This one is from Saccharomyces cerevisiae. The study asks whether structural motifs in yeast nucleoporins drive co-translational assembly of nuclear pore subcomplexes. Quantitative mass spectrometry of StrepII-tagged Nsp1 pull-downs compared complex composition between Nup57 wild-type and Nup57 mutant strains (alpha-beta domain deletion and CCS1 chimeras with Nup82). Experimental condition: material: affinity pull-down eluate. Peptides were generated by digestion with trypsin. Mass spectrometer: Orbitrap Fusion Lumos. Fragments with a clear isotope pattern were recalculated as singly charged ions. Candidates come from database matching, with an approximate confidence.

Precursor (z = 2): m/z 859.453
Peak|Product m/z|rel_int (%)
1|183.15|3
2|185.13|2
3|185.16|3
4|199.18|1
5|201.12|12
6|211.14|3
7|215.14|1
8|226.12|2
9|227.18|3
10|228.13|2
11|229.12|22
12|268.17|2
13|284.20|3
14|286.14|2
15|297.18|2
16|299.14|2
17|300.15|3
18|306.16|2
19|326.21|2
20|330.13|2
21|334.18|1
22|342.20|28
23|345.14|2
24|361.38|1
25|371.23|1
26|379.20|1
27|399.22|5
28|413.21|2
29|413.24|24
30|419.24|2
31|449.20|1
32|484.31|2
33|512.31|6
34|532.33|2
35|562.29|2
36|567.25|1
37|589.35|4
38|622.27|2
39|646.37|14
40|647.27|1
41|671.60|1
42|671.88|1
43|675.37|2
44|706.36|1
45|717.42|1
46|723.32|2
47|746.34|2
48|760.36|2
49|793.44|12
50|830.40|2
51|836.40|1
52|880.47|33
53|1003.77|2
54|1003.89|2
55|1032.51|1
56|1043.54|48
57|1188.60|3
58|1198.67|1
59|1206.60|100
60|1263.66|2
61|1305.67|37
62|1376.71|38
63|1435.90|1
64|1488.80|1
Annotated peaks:
185.13  int(IA)
199.18  int(LI-CO)
201.12  a_2
227.18  int(LI)
228.13  int(GGL)
229.12  b_2
284.20  int(IAV)
306.16  y_2
334.18  int(AVY)
342.20  b_3
413.24  b_4
419.24  y_3
484.31  a_5
512.31  b_5
532.33  y_4
589.35  y_5
646.37  y_6
675.37  b_6
793.44  y_7
880.47  y_8
1043.54  y_9
1188.60  y_10-H2O
1206.60  y_10
1305.67  y_11
1376.71  y_12
Rank 1: DLIAVYYSFGGLLMR
P(correct): 0.99
Chemical formula: C81H124N18O21S; Intensity explained: 85%; Bonds covered: 12 of 14; From protein: DNA-directed RNA polymerases I, II, and III subunit RPABC3 (RPB8, P20436); Protein positions: 110-124; Protein's organism: Saccharomyces cerevisiae; Stretches of unproven order: D1-L2, M14-R15